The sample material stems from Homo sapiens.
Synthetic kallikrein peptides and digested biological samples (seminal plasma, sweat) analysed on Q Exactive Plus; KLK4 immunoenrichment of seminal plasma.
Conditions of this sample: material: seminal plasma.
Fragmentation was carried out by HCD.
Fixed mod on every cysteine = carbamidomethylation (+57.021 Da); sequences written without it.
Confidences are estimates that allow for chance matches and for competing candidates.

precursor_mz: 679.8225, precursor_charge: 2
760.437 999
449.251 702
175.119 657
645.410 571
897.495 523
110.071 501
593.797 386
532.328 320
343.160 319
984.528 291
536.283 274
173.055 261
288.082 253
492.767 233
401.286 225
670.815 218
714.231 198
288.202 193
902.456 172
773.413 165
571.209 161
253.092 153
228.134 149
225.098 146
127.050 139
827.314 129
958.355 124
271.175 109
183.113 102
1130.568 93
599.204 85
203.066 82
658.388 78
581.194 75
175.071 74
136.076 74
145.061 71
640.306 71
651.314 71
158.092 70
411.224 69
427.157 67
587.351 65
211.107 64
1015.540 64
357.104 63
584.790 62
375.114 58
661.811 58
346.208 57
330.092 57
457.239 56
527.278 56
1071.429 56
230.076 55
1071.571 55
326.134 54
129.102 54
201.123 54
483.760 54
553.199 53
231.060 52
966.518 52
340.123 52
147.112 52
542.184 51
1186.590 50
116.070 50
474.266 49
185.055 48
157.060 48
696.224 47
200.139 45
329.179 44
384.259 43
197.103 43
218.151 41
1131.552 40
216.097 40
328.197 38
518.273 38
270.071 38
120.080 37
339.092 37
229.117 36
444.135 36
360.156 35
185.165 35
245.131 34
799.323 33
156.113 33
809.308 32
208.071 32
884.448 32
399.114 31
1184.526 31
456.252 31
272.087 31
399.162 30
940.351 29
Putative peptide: (carb)-EDSSHDLMLLR
Confidence: 0.99
Modified residues: carbamylation on the N-terminus
Calculated mass: 1357.6296 Da
Precursor mass error: +0.6 ppm
Bond coverage: 10 of 10
Source protein: Kallikrein-2 (KLK2, P20151)
Protein positions: 115-125
Observed mass: 1357.630 Da
Order not shown by the fragments: none
Identified fragments:
  110.07 immonium H
  145.06 a1
  157.06 internal SS-H2O
  158.09 y1-NH3
  173.06 b1
  175.07 internal SS
  175.12 y1
  185.06 internal DS-H2O
  197.10 internal SH-CO
  201.12 internal DL-CO
  203.07 internal DS
  225.10 internal SH
  229.12 internal DL
  245.13 internal LM
  253.09 internal HD
  270.07 b2-H2O
  271.18 y2-NH3
  288.08 b2
  288.20 y2
  340.12 internal SHD
  357.10 b3-H2O
  360.16 internal DLM
  375.11 b3
  384.26 y3-NH3
  401.29 y3
  427.16 internal DSSH
  444.14 b4-H2O
  449.25 y7++
  483.76 y8-H2O++
  492.77 y8++
  527.28 y9-H2O++
  532.33 y4
  536.28 y9++
  571.21 a5
  581.19 b5-H2O
  584.79 y10-H2O++
  593.80 y10++
  599.20 b5
  645.41 y5
  670.82 parent-H2O++
  696.22 b6-H2O
  714.23 b6
  760.44 y6
  799.32 a7
  809.31 b7-H2O
  827.31 b7
  897.50 y7
  940.35 b8-H2O
  958.36 b8
  966.52 y8-H2O
  984.53 y8
  1071.43 b9
  1184.53 b10
  1186.59 y10